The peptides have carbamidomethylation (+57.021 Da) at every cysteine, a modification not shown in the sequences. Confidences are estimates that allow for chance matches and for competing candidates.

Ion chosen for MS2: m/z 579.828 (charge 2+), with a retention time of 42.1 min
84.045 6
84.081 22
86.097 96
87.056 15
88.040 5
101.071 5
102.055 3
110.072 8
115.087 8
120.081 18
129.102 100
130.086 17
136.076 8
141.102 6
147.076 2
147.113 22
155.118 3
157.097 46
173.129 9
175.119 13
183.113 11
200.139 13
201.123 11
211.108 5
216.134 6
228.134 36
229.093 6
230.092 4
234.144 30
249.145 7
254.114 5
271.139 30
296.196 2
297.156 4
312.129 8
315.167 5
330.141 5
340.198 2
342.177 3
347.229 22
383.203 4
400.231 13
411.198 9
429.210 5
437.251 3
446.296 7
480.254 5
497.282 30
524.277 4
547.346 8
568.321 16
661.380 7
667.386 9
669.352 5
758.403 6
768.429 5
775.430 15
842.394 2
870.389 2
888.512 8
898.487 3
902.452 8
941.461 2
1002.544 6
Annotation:
- 147.113: y1 +K
- 234.144: y2 +S
- 347.229: y3 +L
- 446.296: y4 +V
- 547.346: y5 +T
- 775.430: y7 +NN
- 888.512: y8 +L
- 157.097: b1 +[Carbamyl]-L
- 271.139: b2 +N
- 130.086: y1-NH3
- 216.134: y2-H2O
- 758.403: y7-NH3
- 254.114: b2-NH3
- 480.254: b4-H2O
- 129.102: a1
- 173.129: int TV-CO
- 183.113: int TV-H2O
- 200.139: int NL-CO
- 201.123: int TV
- 228.134: int NL
- 229.093: int NN
- 297.156: int NTV-H2O
- 312.129: int NNT-H2O
- 315.167: int NTV
- 330.141: int NNT
- 342.177: int NLN
- 429.210: int NNTV
- 84.081: imm. K-NH3
- 86.097: imm. L/I
- 87.056: imm. N
Candidate peptides:
1. [Carbamyl]-LNLNNTVLSK - firm, 99%
Chemical formula: C49H87N15O17; Theoretical neutral mass: 1157.6404 Da; Intensity explained: 71%; Bonds covered: 8 of 9; Protein match: Bifunctional glutamate/proline--tRNA ligase (EPRS1, P07814); Position in protein: 426-435; Species: Homo sapiens

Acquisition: The sample was sourced from Homo sapiens. The proteins had been digested by trypsin. Fragment ions were generated by HCD.